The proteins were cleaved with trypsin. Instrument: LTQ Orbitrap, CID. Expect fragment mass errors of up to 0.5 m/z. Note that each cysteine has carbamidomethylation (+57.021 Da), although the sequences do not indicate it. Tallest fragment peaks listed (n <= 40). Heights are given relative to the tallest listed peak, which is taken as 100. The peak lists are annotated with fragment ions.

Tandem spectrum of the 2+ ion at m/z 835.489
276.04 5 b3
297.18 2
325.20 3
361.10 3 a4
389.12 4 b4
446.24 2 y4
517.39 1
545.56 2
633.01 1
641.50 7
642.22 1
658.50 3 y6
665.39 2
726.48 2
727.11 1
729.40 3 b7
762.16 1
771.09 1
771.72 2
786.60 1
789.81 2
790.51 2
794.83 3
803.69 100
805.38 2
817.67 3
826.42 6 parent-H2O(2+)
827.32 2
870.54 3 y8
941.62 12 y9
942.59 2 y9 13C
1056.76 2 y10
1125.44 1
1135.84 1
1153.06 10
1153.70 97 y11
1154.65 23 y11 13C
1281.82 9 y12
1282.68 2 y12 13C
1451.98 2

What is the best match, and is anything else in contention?
M[Oxidation]AGLKPDAVIIVATVR
Confidence: 99%

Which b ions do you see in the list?
b3, b4 and b7.

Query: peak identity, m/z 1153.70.
Identity of m/z 1153.70: y11 - the last 11 residues (PDAVIIVATVR), charge 1+.

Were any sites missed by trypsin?
No site was missed.